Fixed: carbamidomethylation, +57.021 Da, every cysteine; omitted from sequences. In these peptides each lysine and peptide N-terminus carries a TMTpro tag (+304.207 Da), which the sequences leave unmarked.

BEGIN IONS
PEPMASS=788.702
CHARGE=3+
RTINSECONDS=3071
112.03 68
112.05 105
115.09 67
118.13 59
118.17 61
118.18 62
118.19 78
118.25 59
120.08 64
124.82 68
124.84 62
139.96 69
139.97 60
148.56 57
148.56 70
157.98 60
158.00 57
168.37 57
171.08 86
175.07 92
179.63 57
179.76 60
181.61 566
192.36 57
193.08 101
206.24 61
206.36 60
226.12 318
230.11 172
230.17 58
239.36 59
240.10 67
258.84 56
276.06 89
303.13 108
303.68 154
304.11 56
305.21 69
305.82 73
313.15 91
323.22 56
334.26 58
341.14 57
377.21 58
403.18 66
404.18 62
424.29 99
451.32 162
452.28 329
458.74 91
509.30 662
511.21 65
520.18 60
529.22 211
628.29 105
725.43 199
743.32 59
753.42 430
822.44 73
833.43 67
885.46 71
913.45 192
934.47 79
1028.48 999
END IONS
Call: FGPFCDPQSTDVISSTQSS (prob. 0.90)
PTMs: only the fixed ones | Bonds covered: 6 of 18 | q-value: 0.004 | Taxon: Homo sapiens | Observed mass: 2363.084 Da | Order not shown by the fragments: P3-F4, P7-Q17
Ions assigned:
120.08	imm F
175.07	y2-H2O
193.08	y2
303.13	y3-H2O
304.11	y3-NH3
305.21	intact tag
313.15	int PQS
341.14	int DPQ
403.18	int STDV
404.18	y4-H2O
424.29	a1
452.28	b1
509.30	b2
520.18	int PFCD
529.22	int PQSTD
628.29	int PQSTDV
725.43	a4
753.42	b4
885.46	a5
913.45	b5
1028.48	b6

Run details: Sample species: Homo sapiens. The sample: material: Merkel cell carcinoma cells. The protease used was trypsin. Spectra were acquired by HCD fragmentation; the instrument was Orbitrap Eclipse.